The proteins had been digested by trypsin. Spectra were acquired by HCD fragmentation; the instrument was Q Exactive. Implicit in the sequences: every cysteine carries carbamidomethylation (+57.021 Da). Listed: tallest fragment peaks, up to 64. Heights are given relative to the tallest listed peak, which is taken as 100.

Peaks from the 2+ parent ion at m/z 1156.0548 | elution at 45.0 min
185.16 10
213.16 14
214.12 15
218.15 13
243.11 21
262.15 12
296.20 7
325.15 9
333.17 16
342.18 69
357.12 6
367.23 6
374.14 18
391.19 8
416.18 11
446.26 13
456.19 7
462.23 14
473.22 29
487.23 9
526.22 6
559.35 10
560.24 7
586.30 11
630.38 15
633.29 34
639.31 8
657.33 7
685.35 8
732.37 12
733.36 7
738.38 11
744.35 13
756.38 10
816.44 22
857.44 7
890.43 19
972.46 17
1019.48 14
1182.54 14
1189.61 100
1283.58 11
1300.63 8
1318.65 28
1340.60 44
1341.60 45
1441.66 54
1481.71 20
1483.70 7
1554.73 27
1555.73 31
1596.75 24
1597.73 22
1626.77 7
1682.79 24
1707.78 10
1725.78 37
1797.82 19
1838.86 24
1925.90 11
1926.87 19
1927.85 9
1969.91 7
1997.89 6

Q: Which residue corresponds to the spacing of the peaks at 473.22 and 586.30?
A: A difference of 113.08 is observed; it matches leucine or isoleucine (L/I), residue mass 113.08.

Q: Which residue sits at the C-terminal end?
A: Lysine, written K.

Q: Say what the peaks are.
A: 214.12 = b2 | 218.15 = y2 | 243.11 = internal-NQ | 325.15 = b3-NH3 | 333.17 = y3 | 342.18 = b3 | 446.26 = y4 | 456.19 = b4-NH3 | 473.22 = b4 | 487.23 = internal-NQMI | 559.35 = y5 | 560.24 = internal-PFEGE | 586.30 = b5 | 630.38 = y6 | 816.44 = y8 | 1189.61 = y11 | 1300.63 = y12-H2O | 1318.65 = y12 | 1481.71 = y13 | 1596.75 = y14 | 1707.78 = y15-H2O | 1725.78 = y15 | 1838.86 = y16 | 1969.91 = y17

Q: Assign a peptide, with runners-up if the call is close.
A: VNQMIEDYEPFEGEALLDAK (confidence 90%)

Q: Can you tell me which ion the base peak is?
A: m/z 1189.61 is assigned as y11, that is, the last 11 residues (PFEGEALLDAK), charge 1+.